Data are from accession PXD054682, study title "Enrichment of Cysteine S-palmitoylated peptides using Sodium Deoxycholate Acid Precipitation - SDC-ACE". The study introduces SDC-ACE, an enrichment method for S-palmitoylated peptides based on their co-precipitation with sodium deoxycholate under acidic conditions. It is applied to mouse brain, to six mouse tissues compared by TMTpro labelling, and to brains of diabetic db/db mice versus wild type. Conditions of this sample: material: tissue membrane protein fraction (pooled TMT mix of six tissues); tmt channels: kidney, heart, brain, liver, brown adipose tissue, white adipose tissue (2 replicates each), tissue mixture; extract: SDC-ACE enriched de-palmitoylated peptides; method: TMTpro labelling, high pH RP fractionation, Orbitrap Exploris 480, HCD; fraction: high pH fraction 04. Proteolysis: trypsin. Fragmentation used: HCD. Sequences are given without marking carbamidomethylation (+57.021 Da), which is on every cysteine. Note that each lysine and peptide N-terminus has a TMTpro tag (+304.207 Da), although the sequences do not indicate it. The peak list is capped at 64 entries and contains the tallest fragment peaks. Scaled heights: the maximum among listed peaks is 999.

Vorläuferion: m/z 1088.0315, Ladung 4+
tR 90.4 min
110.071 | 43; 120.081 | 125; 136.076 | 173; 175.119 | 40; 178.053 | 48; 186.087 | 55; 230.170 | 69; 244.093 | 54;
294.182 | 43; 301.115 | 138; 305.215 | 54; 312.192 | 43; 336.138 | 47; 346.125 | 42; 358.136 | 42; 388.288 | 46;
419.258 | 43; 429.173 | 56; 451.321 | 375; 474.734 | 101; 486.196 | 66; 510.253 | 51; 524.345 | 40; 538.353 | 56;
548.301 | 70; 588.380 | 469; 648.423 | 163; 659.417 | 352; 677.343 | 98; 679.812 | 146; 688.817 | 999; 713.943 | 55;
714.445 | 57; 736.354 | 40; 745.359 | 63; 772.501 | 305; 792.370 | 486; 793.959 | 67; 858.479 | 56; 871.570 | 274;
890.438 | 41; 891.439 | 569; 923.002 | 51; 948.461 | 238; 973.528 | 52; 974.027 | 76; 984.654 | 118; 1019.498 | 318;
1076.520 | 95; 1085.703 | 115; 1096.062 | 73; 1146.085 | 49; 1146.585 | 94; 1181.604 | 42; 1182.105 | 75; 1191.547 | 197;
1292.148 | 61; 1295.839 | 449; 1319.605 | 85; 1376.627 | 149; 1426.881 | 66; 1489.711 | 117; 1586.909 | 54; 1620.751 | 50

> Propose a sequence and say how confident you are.
NEEDVGAGDQGLMFGYATDETEECMPLTIVLAHK
Chance of being right: 99%

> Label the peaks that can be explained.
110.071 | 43 Imm-H; 120.081 | 125 Imm-F; 136.076 | 173 Imm-Y; 175.119 | 40 ?; 178.053 | 48 ?; 186.087 | 55 internal QG; 230.170 | 69 ?; 244.093 | 54 internal DQ;
294.182 | 43 internal PLT-18; 301.115 | 138 internal GDQ; 305.215 | 54 whole tag; 312.192 | 43 internal PLT; 336.138 | 47 internal MFG; 346.125 | 42 internal TDE; 358.136 | 42 internal GDQG; 388.288 | 46 ?;
419.258 | 43 b1; 429.173 | 56 ?; 451.321 | 375 y1; 474.734 | 101 ?; 486.196 | 66 ?; 510.253 | 51 ?; 524.345 | 40 internal PLTIV; 538.353 | 56 ?;
548.301 | 70 b2; 588.380 | 469 y2; 648.423 | 163 y9(2+); 659.417 | 352 y3; 677.343 | 98 b3; 679.812 | 146 ?; 688.817 | 999 ?; 713.943 | 55 y10(2+);
714.445 | 57 y10(2+) M+1; 736.354 | 40 ?; 745.359 | 63 ?; 772.501 | 305 y4; 792.370 | 486 b4; 793.959 | 67 y11(2+); 858.479 | 56 y12(2+); 871.570 | 274 y5;
890.438 | 41 ?; 891.439 | 569 b5; 923.002 | 51 y13(2+); 948.461 | 238 b6; 973.528 | 52 y14(2+); 974.027 | 76 y14(2+) M+1; 984.654 | 118 y6; 1019.498 | 318 b7;
1076.520 | 95 b8; 1085.703 | 115 y7; 1096.062 | 73 ?; 1146.085 | 49 y17(2+); 1146.585 | 94 y17(2+) M+1; 1181.604 | 42 y18(2+); 1182.105 | 75 y18(2+) M+1; 1191.547 | 197 b9;
1292.148 | 61 ?; 1295.839 | 449 y9; 1319.605 | 85 b10; 1376.627 | 149 b11; 1426.881 | 66 y10; 1489.711 | 117 b12; 1586.909 | 54 y11; 1620.751 | 50 b13

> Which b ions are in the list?
b1, b2, b3, b4, b5, b6, b7, b8, b9, b10, b11, b12 and b13.

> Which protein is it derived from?
S-adenosylmethionine synthase isoform type-1 (Mat1a, Q91X83, Mus musculus), residues 127 to 160.